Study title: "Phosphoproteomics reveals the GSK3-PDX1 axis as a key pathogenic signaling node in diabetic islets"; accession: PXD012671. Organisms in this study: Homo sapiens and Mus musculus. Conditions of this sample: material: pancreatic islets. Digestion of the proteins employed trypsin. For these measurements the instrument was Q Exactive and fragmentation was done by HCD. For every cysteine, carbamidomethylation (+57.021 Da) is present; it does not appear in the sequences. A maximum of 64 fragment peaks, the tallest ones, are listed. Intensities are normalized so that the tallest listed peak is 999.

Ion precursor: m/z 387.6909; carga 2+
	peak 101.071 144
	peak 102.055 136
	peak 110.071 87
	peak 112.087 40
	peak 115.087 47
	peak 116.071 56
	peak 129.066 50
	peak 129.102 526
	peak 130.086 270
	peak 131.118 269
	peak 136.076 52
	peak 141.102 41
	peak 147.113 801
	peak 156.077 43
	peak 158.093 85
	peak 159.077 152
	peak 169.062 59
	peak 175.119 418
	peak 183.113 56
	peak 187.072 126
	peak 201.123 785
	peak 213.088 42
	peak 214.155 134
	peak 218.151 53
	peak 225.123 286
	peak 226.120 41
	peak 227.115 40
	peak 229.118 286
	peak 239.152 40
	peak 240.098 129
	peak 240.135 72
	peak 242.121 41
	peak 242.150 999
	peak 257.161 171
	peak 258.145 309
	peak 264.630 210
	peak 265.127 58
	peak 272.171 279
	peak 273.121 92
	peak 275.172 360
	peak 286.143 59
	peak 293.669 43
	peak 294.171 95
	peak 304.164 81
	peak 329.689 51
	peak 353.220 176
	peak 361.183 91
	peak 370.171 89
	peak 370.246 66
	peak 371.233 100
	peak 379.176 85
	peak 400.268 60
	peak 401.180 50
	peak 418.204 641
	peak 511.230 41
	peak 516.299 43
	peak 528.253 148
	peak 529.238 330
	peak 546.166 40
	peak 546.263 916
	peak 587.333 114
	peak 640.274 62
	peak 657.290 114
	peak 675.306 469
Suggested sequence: VEQGGER (high)
Modifications: none | Theoretical neutral mass: 773.3668 Da | Share of listed intensity explained: 45% | Backbone bonds with an ion: 6 of 6 | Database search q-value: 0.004 | Neutral mass: 773.367 Da | Residues the ladder does not order: none
Marked peaks: 101.071 imm Q, 102.055 imm E, 112.087 imm R-NH3, 158.093 y1-NH3, 159.077 int. GE-CO, 169.062 int. GE-H2O, 175.119 y1, 187.072 int. GE, 201.123 a2, 229.118 b2, 264.630 y5-H2O++, 304.164 y2, 361.183 y3, 379.176 prec-NH3++, 401.180 y4-NH3, 418.204 y4, 528.253 y5-H2O, 529.238 y5-NH3, 546.263 y5, 657.290 y6-H2O, 675.306 y6